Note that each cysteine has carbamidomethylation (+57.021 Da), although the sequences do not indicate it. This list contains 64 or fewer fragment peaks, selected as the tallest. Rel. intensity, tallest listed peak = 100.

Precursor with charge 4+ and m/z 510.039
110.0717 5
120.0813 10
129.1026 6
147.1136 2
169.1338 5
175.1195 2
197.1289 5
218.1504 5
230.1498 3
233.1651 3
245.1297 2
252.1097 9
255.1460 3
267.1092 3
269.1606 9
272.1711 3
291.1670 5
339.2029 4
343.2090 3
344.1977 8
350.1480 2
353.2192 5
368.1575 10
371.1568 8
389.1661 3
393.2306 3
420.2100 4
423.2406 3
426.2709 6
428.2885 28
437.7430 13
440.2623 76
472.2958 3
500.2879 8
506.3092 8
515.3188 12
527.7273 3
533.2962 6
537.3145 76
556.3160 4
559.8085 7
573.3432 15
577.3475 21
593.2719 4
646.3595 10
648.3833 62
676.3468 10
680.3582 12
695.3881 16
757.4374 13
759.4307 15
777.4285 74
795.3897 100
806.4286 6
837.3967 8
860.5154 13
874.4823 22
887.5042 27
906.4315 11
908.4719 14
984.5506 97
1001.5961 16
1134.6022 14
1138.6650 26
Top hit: TKPVFITEHPQIMSPLAK (near certain)
Modifications: none | Explained intensity: 29% | Bond coverage: 12 of 17 | From protein: Lysine--tRNA ligase (BN1205_043580, B9Q018) | Protein positions: 515-532 | Precursor neutral mass: 2036.127 Da | Residues the ladder does not order: T1-K2, P3-V4, T7-H9, P15-L16
Fragment assignments:
y1: 147.1136
y2: 218.1504
y4: 428.2885
y5: 515.3188
y6: 646.3595
y7: 759.4307
y8: 887.5042
y9: 984.5506
y12^2: 676.3468
y14^2: 806.4286
b2: 230.1498
b4: 426.2709
b5: 573.3432
y1-H2O: 129.1026
b5-NH3: 556.3160
internal-PQI: 339.2029
internal-PVF: 344.1977
internal-TEH-H2O: 350.1480
internal-TEH: 368.1575
imm H: 110.0717
imm F: 120.0813

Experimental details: Species in the dataset: Homo sapiens and Toxoplasma gondii RH. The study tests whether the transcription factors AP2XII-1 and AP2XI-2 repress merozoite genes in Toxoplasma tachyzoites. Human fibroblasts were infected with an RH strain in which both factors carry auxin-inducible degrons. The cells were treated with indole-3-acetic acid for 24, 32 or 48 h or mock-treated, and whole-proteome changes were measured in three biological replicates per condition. Conditions of this sample: strain: RH AP2XII-1 mAID / AP2XI-2 mAID; material: infected human foreskin fibroblast cells; genotype: AP2XII-1 and AP2XI-2 conditional double knockdown (auxin-inducible degron); treatment: indole-3-acetic acid (AP2 depletion); time: 48 h; medium: DMEM with 10% fetal bovine serum. The protease here was trypsin. Which instrument? Q Exactive HF.